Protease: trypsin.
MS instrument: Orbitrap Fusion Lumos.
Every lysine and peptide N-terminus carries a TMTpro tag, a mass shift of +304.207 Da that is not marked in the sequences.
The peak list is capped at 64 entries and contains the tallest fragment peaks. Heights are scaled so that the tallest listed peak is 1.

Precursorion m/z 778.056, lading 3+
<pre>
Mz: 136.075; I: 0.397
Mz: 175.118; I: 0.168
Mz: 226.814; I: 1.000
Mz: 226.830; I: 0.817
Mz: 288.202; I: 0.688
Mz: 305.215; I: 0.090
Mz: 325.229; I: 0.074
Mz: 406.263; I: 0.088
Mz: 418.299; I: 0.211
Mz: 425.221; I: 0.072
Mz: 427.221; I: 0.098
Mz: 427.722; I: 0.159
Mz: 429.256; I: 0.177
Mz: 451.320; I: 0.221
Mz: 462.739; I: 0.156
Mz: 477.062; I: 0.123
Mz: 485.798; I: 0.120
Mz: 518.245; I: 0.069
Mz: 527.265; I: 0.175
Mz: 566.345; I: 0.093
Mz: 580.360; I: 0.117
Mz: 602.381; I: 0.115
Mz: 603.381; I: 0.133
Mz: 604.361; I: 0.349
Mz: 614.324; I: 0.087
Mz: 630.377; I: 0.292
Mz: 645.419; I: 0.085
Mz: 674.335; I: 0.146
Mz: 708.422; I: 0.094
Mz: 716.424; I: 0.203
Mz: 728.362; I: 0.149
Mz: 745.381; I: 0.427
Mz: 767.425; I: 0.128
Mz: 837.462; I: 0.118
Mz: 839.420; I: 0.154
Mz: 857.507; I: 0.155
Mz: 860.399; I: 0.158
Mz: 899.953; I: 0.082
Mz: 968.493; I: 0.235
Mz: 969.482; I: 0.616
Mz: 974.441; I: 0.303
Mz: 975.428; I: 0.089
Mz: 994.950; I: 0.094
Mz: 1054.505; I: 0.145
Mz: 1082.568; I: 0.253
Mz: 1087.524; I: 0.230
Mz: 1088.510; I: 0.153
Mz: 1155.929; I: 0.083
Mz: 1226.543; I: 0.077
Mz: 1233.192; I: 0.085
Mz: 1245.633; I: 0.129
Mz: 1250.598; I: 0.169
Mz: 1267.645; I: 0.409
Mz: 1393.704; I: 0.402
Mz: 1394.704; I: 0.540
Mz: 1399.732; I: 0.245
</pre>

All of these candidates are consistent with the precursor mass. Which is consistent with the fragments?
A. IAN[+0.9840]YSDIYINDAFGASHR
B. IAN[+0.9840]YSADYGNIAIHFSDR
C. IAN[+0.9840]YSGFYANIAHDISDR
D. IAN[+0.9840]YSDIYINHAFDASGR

Answer: A
For the b and y ions, the match counts are 13 for A, 4 for B, 4 for C and 11 for D.

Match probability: 95%
Annotation: 969.482 = b6; 136.075 = Y immonium; 604.361 = b3; 974.441 = y9; 1082.568 = b7; 1087.524 = y10; 418.299 = b1; 527.265 = y5; 1250.598 = y11; 175.118 = y1; 860.399 = y8; 674.335 = y6; 1245.633 = b8; 767.425 = b4; 305.215 = intact tag